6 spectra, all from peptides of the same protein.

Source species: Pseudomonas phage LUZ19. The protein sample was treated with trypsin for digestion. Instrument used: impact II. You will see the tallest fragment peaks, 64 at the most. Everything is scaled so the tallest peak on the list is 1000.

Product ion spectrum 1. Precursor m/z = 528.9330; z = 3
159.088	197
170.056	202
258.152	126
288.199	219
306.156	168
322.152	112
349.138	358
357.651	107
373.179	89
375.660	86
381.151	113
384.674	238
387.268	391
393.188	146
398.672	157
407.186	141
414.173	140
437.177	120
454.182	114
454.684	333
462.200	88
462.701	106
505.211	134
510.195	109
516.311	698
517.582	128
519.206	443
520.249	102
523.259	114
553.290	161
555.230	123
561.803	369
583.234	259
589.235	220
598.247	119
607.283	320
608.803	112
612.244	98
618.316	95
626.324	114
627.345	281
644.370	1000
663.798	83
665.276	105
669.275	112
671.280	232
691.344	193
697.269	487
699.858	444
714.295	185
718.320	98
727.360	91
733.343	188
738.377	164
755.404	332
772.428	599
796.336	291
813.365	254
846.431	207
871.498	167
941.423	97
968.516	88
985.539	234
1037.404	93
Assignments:
y2 288.199
y3 387.268
y4 516.311
y5 644.370
y6 772.428
y7 871.498
y8 985.539
y9²⁺ 561.803
y10²⁺ 626.324
y11²⁺ 699.858
b5 714.295
b5²⁺ 357.651
b6 813.365
b6²⁺ 407.186
b7 941.423
y5-NH3 627.345
y6-NH3 755.404
y8-NH3 968.516
y9-NH3²⁺ 553.290
y11-NH3²⁺ 691.344
b5-NH3 697.269
b5-NH3²⁺ 349.138
b6-NH3 796.336
b6-NH3²⁺ 398.672
b7-NH3²⁺ 462.701
a2 306.156
prec-NH3³⁺ 523.259
internal-EHN 381.151
internal-FEH 414.173
Best candidate: WFEHNVQQEVLR
Confidence: confident

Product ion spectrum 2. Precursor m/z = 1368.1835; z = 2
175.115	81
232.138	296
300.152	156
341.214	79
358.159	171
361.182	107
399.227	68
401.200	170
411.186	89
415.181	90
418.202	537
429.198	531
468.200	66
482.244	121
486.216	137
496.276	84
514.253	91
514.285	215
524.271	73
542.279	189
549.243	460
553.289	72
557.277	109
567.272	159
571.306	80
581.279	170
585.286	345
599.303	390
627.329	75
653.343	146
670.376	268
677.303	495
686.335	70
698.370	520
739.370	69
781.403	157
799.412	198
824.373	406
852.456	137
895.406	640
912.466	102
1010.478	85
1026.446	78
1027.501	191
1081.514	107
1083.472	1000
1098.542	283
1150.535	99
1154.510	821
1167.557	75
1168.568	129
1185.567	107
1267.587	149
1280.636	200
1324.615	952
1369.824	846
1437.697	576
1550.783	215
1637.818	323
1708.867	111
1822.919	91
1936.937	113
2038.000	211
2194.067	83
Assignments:
y2 232.138
y3 361.182
y4 418.202
y5 549.243
y6 677.303
y7 824.373
y8 895.406
y9 1026.446
y10 1083.472
y11 1154.510
y12 1267.587
y13 1324.615
y14 1437.697
y15 1550.783
y16 1637.818
y17 1708.867
y18 1822.919
y19 1936.937
y20 2038.000
y22 2194.067
b3 300.152
b4 429.198
b5 542.279
b6 599.303
b7 698.370
b8 799.412
b10 1027.501
b11 1098.542
b12 1185.567
b4-H2O 411.186
b5-H2O 524.271
b8-H2O 781.403
b10-NH3 1010.478
b11-NH3 1081.514
b12-H2O 1167.557
b13-H2O 1280.636
a4 401.200
a5 514.285
a6 571.306
a7 670.376
internal-DEL 358.159
internal-DELG 415.181
Best candidate: LADELGVTNNASILGLAGMAFQMGEGR
Confidence: confident

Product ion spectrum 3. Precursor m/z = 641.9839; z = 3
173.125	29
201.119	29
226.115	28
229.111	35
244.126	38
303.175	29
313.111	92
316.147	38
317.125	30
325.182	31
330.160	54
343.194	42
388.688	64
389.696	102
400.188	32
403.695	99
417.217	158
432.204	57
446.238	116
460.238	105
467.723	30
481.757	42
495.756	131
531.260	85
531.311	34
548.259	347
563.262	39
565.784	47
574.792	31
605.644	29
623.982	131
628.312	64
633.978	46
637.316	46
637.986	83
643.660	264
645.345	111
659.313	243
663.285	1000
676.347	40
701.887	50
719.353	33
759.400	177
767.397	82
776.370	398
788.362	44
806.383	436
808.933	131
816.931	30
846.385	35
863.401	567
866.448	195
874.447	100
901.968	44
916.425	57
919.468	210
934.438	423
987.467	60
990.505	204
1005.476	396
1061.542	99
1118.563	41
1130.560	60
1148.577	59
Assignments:
y2 303.175
y3 417.217
y4 548.259
y5 663.285
y6 776.370
y6²⁺ 388.688
y7 863.401
y7²⁺ 432.204
y8 934.438
y8²⁺ 467.723
y9 1005.476
y10 1118.563
b2 244.126
b3 343.194
b5 531.260
b6 659.313
b6²⁺ 330.160
b7 806.383
b7²⁺ 403.695
b8 919.468
b8²⁺ 460.238
b9 990.505
b9²⁺ 495.756
b10 1061.542
b11 1148.577
b11²⁺ 574.792
y3-NH3 400.188
y8-H2O 916.425
y9-H2O 987.467
b2-H2O 226.115
b3-H2O 325.182
b11-H2O 1130.560
b11-H2O²⁺ 565.784
internal-SLD 316.147
internal-GMQ 317.125
Best candidate: DKVGMQFLAASLDMNQR
Confidence: confident

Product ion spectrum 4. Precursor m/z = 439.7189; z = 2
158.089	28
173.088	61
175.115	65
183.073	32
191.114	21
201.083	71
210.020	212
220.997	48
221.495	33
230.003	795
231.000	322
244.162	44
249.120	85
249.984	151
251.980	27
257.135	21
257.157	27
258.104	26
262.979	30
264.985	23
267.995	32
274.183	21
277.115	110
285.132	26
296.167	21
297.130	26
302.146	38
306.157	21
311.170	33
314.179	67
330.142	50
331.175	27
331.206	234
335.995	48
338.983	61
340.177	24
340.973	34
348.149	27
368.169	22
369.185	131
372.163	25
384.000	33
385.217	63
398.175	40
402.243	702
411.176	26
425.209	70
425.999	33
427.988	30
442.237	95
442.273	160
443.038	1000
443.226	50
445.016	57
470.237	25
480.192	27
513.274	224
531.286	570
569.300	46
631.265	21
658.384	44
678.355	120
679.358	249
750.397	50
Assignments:
y1 175.115
y2 274.183
y3 331.206
y4 402.243
y5 531.286
y6 678.355
b2 201.083
b3 348.149
y1-NH3 158.089
y2-NH3 257.157
y3-NH3 314.179
y4-NH3 385.217
y5-H2O 513.274
y6-NH3²⁺ 331.175
b2-H2O 183.073
b3-H2O 330.142
a2 173.088
internal-EAG 258.104
Best candidate: EAFEAGVR
Confidence: confident

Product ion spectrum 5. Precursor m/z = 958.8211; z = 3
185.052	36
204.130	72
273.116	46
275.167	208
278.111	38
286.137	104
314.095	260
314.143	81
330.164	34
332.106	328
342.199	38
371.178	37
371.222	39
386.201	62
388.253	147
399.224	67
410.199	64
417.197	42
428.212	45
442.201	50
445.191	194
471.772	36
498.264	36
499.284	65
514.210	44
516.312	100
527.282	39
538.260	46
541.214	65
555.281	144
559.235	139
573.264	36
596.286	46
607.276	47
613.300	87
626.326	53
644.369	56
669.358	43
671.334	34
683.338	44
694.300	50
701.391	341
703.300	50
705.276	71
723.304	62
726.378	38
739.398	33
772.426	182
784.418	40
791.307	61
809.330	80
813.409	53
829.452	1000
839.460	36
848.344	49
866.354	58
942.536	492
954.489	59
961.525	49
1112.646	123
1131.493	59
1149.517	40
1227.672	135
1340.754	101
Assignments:
y3 275.167
y4 388.253
y5 516.312
y6 644.369
y7 701.391
y8 772.426
y9 829.452
y10 942.536
y10²⁺ 471.772
y12 1112.646
y13 1227.672
y14 1340.754
b3 332.106
b4 445.191
b5 559.235
b7 809.330
b8 866.354
b11 1149.517
y4-NH3 371.222
y5-NH3 499.284
b3-H2O 314.095
b6-NH3 705.276
b7-H2O 791.307
b8-H2O 848.344
b11-H2O 1131.493
a4 417.197
internal-NY 278.111
internal-LDG 286.137
internal-GQQ 314.143
internal-SEI 330.164
internal-ILD 342.199
internal-GSQI 386.201
internal-ILDG 399.224
internal-PSVGS 428.212
Best candidate: DSEINYSGPSVGSQILDGILGAGQQIAGK
Confidence: confident

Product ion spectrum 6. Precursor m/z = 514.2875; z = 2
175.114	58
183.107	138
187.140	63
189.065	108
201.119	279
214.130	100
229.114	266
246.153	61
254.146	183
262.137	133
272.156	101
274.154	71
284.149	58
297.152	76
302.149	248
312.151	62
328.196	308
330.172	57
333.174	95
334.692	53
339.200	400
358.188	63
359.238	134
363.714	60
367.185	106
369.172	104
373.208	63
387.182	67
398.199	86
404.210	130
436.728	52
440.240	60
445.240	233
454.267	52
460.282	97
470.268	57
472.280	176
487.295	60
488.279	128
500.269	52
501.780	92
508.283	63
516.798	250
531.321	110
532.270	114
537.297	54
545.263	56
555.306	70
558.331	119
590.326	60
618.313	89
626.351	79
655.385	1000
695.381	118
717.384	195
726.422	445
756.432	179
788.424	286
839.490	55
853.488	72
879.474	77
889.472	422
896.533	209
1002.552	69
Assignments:
y3 359.238
y4 487.295
y5 558.331
y6 655.385
y6²⁺ 328.196
y7 726.422
y7²⁺ 363.714
y9 896.533
b3 302.149
y4-NH3 470.268
a3 274.154
internal-PAQ 297.152
internal-GIAP 339.200
Best candidate: MGIAPAQALR
Confidence: confident

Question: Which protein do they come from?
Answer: Internal virion protein (gp36, A9J7C3).

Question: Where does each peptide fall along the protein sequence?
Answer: DSEINYSGPSVGSQILDGILGAGQQIAGK (32-60), WFEHNVQQEVLR (61-72), DKVGMQFLAASLDMNQR (238-254), MGIAPAQALR (483-492), LADELGVTNNASILGLAGMAFQMGEGR (808-834), EAFEAGVR (851-858).

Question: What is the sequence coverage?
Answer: Of the 898 residues in the protein, the peptides cover 103, or 11%.